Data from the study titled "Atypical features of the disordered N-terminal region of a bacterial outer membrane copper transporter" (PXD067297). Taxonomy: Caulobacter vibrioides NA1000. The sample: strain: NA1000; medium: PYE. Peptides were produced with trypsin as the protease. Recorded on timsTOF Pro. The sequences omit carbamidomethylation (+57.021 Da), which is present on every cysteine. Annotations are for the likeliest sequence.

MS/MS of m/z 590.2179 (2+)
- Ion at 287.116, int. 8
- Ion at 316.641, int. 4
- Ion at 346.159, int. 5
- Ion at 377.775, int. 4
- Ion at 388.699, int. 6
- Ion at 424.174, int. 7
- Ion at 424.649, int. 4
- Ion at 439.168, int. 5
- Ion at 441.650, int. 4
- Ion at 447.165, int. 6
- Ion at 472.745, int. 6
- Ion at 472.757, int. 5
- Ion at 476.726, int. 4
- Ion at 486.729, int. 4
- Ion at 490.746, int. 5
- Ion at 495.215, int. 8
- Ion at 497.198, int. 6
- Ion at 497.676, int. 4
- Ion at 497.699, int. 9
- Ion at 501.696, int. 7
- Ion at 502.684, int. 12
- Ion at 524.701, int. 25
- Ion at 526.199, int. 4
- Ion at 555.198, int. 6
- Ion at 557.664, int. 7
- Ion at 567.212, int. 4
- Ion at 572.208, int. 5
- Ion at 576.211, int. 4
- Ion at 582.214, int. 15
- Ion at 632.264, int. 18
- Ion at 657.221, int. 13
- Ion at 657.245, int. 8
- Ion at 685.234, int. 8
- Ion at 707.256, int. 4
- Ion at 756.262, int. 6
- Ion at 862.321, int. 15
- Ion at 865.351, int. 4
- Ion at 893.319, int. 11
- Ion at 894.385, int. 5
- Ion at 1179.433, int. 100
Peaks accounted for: precursor = 1179.433 | y5 = 632.264 | y7 = 862.321 | b8 = 893.319 | y4 = 495.215 | y2 = 287.116 | b6 = 685.234 | y3 = 424.174 | b8 2+ = 447.165 | b7 = 756.262 | y5 2+ = 316.641
Best match: ADMDDHAHHM
P(correct): 99%
Could also be: none close
Elemental formula: C46H66N16O17S2; Share of listed intensity explained: 49%; Cleavages seen: 5 of 9; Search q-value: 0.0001; Taxon: Caulobacter vibrioides; Neutral mass: 1178.421 Da; Peptide ends: one end was not made by the enzyme; Residues whose order the peaks leave open: A1-M3, H9-M10